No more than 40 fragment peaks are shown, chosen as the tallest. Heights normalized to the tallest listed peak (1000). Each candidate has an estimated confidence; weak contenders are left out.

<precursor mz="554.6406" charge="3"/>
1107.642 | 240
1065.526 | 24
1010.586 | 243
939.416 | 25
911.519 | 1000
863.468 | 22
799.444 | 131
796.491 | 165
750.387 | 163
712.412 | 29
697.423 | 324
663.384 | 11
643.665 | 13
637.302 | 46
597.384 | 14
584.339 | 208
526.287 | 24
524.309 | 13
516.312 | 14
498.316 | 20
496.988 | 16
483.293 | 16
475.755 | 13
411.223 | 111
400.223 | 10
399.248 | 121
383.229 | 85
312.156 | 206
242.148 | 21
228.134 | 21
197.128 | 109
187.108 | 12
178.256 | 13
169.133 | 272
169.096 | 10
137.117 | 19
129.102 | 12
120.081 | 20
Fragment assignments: Imm-F 120.081, y1-H2O 137.117, y3 399.248, y7^2+ 400.223, b9^2+ 475.755, y4 498.316, y5 597.384, b6 637.302, y6 712.412, b7 750.387, y7 799.444, b8 863.468, b10 1065.526
Top hit: K(+8)AQDEGLLSDVVPFK(+8) (99%)
Modified residues: a heavy SILAC label on K1 and a heavy SILAC label on K15 | Molecular formula: C62[13C]12H120N14[15N]4O24 | Precursor error: -0.4 ppm | Cleavages seen: 7 of 14 | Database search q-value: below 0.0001 | Protein match: Trifunctional enzyme subunit beta, mitochondrial (HADHB, P55084) | Residues: 254-268 | Measured neutral mass: 1660.900 Da | Order not fixed by the main ion series: K1-G6, P13-K15

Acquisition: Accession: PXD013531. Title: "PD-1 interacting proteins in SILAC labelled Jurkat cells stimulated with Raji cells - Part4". The sample is from Homo sapiens. Recorded for this sample: strain: Jurkat T cells with heavy-labelled Raji B cells; material: PD-1-OST affinity-purified complexes from cell lysate; extract: Strep-Tactin affinity purification. Digestion protease: trypsin. The measurements were made on Orbitrap Fusion Lumos. The peak lists were processed by MaxQuant, which moves fragments of known charge to their 1+ m/z.